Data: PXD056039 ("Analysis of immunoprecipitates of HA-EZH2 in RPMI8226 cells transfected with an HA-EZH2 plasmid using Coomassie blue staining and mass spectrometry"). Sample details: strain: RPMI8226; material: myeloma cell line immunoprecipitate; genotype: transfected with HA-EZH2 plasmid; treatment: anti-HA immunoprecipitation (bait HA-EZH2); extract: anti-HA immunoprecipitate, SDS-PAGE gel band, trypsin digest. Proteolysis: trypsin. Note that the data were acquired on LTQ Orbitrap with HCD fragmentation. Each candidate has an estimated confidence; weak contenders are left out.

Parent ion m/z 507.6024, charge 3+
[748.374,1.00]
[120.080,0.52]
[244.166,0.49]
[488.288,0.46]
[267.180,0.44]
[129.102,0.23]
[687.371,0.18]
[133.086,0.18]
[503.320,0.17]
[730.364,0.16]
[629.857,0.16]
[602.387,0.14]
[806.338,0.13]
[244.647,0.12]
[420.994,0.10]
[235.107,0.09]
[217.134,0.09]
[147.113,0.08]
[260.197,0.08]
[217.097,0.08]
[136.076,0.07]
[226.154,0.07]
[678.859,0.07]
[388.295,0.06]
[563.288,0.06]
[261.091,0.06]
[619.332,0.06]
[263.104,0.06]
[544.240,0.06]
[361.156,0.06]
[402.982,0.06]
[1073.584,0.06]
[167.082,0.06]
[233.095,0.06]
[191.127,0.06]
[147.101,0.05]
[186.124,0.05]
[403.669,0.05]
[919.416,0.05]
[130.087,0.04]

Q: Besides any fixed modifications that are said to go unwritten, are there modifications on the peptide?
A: None.

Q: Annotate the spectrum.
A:
y1: 147.113
y2: 260.197
y3: 388.295
y4: 503.320
y5: 602.387
y9: 1073.584
y11 2+: 629.857
y12 2+: 687.371
b2: 263.104
b7: 806.338
b7 2+: 403.669
b8: 919.416
y1-H2O: 129.102
y1-NH3: 130.087
y12-NH3 2+: 678.859
a2: 235.107
imm(F): 120.080

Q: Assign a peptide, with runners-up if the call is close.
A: FDGKNEDLVDKIK
Estimated confidence: secure

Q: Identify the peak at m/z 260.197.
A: The peak at m/z 260.197 comes from y2, that is, the last 2 residues (IK), charge 1+.

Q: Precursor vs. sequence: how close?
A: Theory gives m/z 507.6034; the error is then -1.9 ppm.

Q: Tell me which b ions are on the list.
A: b2, b7 and b8.

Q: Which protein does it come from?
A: Ubiquitin thioesterase otulin (OTULIN, Q96BN8), residues 177 to 189.